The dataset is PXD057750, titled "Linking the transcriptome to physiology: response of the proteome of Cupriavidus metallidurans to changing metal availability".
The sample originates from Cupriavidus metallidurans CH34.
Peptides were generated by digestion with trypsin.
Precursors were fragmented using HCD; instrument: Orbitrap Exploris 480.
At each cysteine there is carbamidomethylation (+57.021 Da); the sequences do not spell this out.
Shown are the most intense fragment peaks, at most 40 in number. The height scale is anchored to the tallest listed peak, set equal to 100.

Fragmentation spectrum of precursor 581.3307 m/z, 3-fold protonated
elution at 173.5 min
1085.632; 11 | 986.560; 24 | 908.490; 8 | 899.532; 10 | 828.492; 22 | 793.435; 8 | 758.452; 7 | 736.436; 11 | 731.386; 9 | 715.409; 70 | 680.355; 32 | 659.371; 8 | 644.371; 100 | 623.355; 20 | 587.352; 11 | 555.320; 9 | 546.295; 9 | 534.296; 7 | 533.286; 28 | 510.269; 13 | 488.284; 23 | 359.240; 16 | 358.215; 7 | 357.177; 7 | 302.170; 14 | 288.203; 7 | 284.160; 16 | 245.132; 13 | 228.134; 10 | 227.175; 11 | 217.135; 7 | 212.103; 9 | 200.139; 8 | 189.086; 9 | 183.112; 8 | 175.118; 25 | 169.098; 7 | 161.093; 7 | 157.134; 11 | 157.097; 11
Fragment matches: 175.118 = y1 +R, 533.286 = y5, 680.355 = y6 +F, 793.435 = y7 +I, 212.103 = b2 +PN, 510.269 = b5 +VQA, 623.355 = b6 +I, 736.436 = b7 +L, 228.134 = GGI internal
Candidate peptides: {"PNVQAILVNIFGGIMR": 0.99}
Modified residues: none | Formula: C79H132N22O20S | Theoretical neutral mass: 1740.9709 Da | Precursor mass error: -0.4 ppm | Share of listed intensity explained: 24% | Backbone bonds with an ion: 8 of 15 | Taxon: Cupriavidus metallidurans | Measured neutral mass: 1740.970 Da | Cleavage: one end was not made by the enzyme